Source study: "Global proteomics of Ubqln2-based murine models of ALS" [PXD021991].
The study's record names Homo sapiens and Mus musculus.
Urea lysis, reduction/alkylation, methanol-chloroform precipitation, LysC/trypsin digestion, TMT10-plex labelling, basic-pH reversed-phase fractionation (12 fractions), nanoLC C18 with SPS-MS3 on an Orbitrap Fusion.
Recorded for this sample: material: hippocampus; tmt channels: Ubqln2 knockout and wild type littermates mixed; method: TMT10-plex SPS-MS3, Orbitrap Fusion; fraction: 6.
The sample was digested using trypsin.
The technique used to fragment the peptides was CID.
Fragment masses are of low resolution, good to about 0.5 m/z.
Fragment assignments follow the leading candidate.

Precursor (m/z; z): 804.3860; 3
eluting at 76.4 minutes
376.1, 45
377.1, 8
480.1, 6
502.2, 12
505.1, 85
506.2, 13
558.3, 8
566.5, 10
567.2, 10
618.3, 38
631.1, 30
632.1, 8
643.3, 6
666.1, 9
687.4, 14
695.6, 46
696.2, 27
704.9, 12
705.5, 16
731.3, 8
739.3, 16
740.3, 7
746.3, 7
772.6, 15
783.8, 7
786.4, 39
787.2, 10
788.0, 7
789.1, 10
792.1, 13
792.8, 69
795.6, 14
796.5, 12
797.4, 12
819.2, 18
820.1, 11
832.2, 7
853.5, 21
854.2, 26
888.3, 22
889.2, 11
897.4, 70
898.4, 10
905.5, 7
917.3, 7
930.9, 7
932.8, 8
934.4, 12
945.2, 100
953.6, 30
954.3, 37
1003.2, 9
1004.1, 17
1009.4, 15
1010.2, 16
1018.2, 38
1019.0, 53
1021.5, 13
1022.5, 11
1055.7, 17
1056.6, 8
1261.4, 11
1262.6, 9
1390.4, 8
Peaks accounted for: 376.1: y1 +K[TMT6plex]; 505.1: y2 +E; 618.3: y3 +L; 705.5: y4 +S; 819.2: y5 +N; 934.4: y6 +D; 1021.5: y7 +S; 704.9: y10++ +EEE; 480.1: b2 +[TMT6plex]-HL; 643.3: b3 +Y; 502.2: b6++ +EC[Carbamidomethyl]A; 1261.4: b8 +EE; 631.1: b8++; 695.6: b9++ +E; 739.3: b10++ +S; 854.2: b12++ +DN; 897.4: b13++ +S; 954.3: b14++ +L; 1018.2: b15++ +E; 917.3: y6-NH3; 888.3: b13-H2O++; 1009.4: b15-H2O++; 377.1: y1 iso1; 506.2: y2 iso1; 820.1: y5 iso1
Interpretation: [TMT6plex]-HLYEC[Carbamidomethyl]AEEESDNSLEK[TMT6plex]
Estimated probability: 99%
Modified residues: a TMT 6/10/11-plex tag on the N-terminus, carbamidomethylation on C5 and a TMT 6/10/11-plex tag on K16 | Monoisotopic mass: 2410.1364 Da | Intensity explained: 48% | Bond coverage: 11 of 15 | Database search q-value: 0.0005 | Species: Mus musculus | Observed mass: 2410.136 Da | Residues whose order the peaks leave open: H1-L2, E4-A6